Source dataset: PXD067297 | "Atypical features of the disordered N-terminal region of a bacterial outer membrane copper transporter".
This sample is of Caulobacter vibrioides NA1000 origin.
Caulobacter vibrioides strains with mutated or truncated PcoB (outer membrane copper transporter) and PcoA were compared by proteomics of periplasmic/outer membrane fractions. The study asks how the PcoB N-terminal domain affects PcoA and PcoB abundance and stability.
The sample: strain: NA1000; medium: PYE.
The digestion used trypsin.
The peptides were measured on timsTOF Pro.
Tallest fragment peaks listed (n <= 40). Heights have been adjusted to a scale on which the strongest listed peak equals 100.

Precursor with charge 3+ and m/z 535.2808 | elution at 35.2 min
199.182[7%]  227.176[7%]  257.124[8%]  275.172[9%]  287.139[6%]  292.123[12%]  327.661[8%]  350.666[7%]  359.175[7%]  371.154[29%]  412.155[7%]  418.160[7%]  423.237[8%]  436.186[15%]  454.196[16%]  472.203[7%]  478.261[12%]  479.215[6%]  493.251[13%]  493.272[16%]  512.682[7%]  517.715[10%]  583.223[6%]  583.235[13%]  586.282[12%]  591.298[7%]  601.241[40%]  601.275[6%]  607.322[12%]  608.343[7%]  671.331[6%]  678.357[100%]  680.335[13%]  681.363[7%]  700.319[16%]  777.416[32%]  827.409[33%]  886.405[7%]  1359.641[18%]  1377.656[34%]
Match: ILPGTDTEVANAFQK, probability 90%
Monoisotopic mass: 1602.8253 Da
Error: -3.0 ppm
Matched intensity: 62%
Cleavages seen: 6 of 14
Taxon: Caulobacter vibrioides
Observed mass: 1602.821 Da
Fragment matches:
* 678.36 = y6
* 601.24 = int(PGTDTE)
* 1377.66 = y13
* 827.41 = b8
* 777.42 = y7
* 371.15 = int(PGTD)
* 1359.64 = y13-H2O
* 493.27 = y4
* 680.34 = y13-H2O++
* 607.32 = y5
* 275.17 = y2
* 257.12 = int(ANA)
* 199.18 = a2
* 227.18 = b2
* 472.20 = int(PGTDT)